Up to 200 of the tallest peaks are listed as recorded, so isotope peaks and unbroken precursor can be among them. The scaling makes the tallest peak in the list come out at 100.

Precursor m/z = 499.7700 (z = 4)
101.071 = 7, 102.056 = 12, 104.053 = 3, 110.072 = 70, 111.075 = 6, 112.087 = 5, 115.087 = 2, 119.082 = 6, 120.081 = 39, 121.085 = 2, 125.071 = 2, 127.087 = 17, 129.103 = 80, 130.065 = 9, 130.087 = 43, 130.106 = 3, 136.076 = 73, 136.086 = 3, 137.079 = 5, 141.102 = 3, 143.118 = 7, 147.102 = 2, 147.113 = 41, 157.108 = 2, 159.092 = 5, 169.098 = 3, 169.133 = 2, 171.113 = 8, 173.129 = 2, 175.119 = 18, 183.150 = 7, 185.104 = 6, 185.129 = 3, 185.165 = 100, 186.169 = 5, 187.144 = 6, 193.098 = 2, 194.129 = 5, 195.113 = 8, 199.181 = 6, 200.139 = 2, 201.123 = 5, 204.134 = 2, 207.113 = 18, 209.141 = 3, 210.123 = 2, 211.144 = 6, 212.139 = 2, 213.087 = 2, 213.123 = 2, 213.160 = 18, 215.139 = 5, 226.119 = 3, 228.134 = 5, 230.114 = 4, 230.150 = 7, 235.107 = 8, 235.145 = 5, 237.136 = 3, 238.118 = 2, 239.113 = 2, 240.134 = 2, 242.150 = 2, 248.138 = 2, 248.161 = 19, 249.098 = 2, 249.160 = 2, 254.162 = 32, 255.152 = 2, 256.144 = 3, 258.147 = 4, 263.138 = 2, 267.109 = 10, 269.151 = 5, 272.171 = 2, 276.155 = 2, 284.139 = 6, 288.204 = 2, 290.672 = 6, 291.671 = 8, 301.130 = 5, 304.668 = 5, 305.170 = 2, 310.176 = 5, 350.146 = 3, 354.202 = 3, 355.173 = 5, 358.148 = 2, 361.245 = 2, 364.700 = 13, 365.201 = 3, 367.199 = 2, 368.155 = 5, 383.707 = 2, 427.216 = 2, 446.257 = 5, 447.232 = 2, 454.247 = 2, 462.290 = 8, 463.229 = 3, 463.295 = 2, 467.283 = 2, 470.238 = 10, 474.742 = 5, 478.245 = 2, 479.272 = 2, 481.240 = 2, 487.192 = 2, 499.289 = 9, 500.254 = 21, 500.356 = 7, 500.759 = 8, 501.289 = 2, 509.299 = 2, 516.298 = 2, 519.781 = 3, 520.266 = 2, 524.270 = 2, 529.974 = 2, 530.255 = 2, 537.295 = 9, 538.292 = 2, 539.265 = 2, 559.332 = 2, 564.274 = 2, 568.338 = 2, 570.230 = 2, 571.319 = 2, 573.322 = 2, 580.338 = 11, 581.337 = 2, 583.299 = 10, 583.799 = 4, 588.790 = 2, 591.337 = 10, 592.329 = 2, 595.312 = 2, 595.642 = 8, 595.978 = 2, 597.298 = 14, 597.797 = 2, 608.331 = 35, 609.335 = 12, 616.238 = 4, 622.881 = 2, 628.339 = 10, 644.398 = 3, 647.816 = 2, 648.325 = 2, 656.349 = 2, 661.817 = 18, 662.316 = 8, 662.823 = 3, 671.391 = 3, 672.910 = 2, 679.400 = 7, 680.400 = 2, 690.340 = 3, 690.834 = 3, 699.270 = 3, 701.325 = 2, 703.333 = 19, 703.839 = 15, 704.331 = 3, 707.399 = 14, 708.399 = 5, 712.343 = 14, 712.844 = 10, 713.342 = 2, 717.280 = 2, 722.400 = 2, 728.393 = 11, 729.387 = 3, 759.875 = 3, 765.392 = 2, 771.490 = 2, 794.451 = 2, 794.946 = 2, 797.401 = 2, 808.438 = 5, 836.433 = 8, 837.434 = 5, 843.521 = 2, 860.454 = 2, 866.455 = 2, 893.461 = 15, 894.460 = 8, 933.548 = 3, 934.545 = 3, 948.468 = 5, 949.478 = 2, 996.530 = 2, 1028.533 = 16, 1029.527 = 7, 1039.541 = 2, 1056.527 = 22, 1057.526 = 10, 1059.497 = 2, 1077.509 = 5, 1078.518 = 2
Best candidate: LVPRPWAVEGYHETITK
Match probability: 99%
Modifications: none; Calculated mass: 1995.0578 Da; Mass error: -3.5 ppm; Bonds covered: 11 of 16; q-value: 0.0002; From protein: Synaptojanin-1 (dot, Q7SFD6)
Annotated peaks:
- 147.11: y1
- 248.16: y2
- 361.25: y3
- 462.29: y4
- 591.34: y5
- 728.39: y6
- 364.70: y6++
- 948.47: y8
- 474.74: y8++
- 1077.51: y9
- 539.27: y9++
- 588.79: y10++
- 595.31: y15+++
- 628.34: y16+++
- 213.16: b2
- 129.10: y1-H2O
- 130.09: y1-NH3
- 230.15: y2-H2O
- 573.32: y5-H2O
- 1059.50: y9-H2O
- 530.26: y9-H2O++
- 866.46: b15-NH3++
- 185.17: a2
- 350.15: int. HET-H2O
- 355.17: int. PWA
- 358.15: int. GYH
- 368.16: int. HET
- 454.25: int. PWAV
- 481.24: int. HETI
- 487.19: int. EGYH
- 537.30: int. PRPW
- 608.33: int. PRPWA
- 707.40: int. PRPWAV
- 102.06: immonium E
- 110.07: immonium H
- 112.09: immonium R-NH3
- 136.08: immonium Y
- 159.09: immonium W
- 111.08: immonium H isotope
- 130.11: y1-H2O isotope
- 137.08: immonium Y isotope
- 186.17: a2 isotope
- 365.20: y6++ isotope
- 463.30: y4 isotope
- 609.34: int. PRPWA isotope
- 708.40: int. PRPWAV isotope
- 949.48: y8 isotope
- 1078.52: y9 isotope

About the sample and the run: The sample was obtained from Neurospora crassa. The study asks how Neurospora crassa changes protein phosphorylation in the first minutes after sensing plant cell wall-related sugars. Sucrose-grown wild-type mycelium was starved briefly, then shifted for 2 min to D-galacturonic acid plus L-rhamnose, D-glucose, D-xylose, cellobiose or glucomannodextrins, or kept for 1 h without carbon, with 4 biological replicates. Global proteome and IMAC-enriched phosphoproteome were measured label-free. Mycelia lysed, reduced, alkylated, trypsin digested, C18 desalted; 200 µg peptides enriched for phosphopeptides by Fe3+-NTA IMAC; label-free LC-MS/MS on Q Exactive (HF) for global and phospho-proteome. Sample conditions: strain: FGSC 2489; genotype: wild type; medium: Vogel's salts, pre-grown on 2% sucrose; treatment: D-galacturonic acid + L-rhamnose; dose: 1 mM each; time: 2 minute. The digestion used trypsin.